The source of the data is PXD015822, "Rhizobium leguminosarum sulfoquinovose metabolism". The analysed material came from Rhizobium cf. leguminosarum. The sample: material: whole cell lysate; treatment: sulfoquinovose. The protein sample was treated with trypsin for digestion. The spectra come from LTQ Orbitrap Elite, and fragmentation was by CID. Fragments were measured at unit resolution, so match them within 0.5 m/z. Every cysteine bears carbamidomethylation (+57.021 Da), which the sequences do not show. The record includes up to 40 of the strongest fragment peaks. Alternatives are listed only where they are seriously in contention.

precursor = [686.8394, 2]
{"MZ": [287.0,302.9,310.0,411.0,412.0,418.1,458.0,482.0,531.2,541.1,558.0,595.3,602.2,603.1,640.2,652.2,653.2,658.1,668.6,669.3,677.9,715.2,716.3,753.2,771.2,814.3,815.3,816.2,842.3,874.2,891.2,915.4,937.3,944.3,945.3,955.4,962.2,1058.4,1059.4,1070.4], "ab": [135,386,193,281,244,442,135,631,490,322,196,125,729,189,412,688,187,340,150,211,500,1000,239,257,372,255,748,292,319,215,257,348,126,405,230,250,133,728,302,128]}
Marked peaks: [(287.0, "a4"), (310.0, "y2"), (411.0, "b5-18 or y3"), (482.0, "y4"), (541.1, "b6-17"), (558.0, "b6"), (595.3, "y5"), (652.2, "y6"), (653.2, "y6 13C"), (677.9, "precursor-18^2"), (815.3, "y7"), (816.2, "y7 13C"), (874.2, "b9-17"), (891.2, "b9"), (944.3, "y8"), (962.2, "b10"), (1058.4, "y9"), (1059.4, "y9 13C")]
Likeliest peptide: SGGLNEYGIATYK
Confidence: near certain
Modifications: none; Calculated mass: 1371.6670 Da; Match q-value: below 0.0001; Residues whose order the peaks leave open: S1-L4, Y12-K13